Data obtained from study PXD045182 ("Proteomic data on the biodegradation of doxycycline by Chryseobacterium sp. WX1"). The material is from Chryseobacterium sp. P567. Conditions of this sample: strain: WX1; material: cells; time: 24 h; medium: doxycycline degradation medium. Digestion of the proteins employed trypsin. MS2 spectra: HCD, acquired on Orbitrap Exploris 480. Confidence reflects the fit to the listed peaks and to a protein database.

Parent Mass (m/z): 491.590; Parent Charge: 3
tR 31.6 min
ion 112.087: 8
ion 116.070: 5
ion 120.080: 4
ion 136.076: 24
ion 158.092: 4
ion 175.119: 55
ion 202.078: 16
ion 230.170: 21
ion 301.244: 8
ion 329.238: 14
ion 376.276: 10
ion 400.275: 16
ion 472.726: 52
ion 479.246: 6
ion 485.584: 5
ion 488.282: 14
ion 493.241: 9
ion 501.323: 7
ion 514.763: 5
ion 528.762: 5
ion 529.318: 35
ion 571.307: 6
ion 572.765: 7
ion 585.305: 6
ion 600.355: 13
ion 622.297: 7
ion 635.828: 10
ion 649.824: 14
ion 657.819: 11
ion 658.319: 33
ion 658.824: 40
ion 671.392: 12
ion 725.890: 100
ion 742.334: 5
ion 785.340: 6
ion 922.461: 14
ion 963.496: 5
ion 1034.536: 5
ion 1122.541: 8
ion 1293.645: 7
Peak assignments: 175.119 -> y1, 472.726 -> y8^2, 529.318 -> b3, 136.076 -> Imm-Y, 230.170 -> whole tag, 400.275 -> b2, 488.282 -> y4, 329.238 -> b1, 600.355 -> b4, 671.392 -> b5, 112.087 -> Imm-R-NH3, 301.244 -> a1, 501.323 -> a3, 572.765 -> y10^2, 785.340 -> y6-NH3, 485.584 -> p-H2O^3, 158.092 -> y1-NH3
Proposed peptide: [TMT6plex]-VAEAAYEAIER, carrying a sodium ion in place of a proton (+21.982 Da) at an undetermined site 90%
Observed mass: 1471.748 Da